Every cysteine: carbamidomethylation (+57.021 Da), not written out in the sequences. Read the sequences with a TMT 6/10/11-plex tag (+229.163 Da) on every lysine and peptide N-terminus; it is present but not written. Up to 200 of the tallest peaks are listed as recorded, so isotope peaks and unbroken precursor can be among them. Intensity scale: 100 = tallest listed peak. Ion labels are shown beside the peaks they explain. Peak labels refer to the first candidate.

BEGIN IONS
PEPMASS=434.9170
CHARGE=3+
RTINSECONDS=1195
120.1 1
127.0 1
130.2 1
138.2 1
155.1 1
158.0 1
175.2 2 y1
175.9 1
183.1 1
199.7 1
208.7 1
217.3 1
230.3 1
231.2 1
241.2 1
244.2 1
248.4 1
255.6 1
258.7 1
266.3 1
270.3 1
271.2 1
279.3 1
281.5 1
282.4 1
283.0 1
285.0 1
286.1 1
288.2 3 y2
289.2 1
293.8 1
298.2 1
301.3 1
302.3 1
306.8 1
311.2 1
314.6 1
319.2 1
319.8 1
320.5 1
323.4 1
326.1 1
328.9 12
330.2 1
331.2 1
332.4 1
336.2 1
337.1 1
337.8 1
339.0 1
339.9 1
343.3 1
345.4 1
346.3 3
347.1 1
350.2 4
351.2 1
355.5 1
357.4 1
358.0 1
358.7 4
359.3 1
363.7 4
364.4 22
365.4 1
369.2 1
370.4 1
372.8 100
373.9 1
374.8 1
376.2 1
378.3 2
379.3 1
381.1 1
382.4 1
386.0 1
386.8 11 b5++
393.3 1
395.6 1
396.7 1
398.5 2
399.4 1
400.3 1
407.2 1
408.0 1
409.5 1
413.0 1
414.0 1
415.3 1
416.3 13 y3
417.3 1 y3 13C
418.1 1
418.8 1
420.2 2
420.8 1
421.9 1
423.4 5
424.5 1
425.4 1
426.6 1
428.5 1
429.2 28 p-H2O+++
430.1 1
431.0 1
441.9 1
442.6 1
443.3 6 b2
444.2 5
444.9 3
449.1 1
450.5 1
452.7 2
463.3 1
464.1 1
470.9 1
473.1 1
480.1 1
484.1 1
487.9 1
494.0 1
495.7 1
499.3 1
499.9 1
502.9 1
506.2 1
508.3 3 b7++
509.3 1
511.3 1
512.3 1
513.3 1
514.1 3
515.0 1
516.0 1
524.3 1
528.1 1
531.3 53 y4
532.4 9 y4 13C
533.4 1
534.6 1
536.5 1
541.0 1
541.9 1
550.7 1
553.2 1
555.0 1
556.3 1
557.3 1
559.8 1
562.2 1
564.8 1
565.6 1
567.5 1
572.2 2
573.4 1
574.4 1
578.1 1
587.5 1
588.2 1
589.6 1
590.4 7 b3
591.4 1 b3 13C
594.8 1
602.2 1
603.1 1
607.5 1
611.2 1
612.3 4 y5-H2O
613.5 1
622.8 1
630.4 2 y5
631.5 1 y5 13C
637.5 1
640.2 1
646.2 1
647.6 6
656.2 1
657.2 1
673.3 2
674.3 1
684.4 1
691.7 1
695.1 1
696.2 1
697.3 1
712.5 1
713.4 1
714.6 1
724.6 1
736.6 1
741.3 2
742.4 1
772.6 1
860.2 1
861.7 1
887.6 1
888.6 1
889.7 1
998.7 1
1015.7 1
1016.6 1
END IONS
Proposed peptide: VNFT(-h2o)VDQIR [0.80]

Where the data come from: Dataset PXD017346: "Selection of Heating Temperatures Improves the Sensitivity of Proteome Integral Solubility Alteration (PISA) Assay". The sample is from Homo sapiens. Conditions of this sample: material: cell line lysate. Digestion was done with trypsin. Fragmentation was carried out by CID, with Orbitrap Fusion as the instrument. The fragment scans are low resolution (about ±0.5 m/z).